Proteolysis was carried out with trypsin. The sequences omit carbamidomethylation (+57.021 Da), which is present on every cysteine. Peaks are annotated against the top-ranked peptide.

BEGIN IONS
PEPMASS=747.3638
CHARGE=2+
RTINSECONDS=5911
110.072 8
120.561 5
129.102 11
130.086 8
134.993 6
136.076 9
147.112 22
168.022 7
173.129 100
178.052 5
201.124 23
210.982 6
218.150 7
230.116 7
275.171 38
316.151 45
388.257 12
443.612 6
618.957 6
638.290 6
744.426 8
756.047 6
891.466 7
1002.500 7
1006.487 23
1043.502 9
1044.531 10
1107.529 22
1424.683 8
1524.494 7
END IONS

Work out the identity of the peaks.
129.102	y1-H2O
130.086	y1-NH3
147.112	y1
173.129	a2
201.124	b2
218.150	y2
275.171	y3
316.151	b3
388.257	y4
744.426	y7
891.466	y8
1006.487	y9
1107.529	y10

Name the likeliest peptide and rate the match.
SLDATDM[+15.9949]QDILGAK
Estimated confidence: confident, 99%
Alternatives: none close

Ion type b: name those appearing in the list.
b2 and b3.

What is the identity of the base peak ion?
m/z: 173.129 | Ion: a2 | Description: the first 2 residues (SL), charge 1+, minus CO

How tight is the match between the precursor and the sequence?
The error is +3.4 ppm, given a calculated m/z of 747.3612.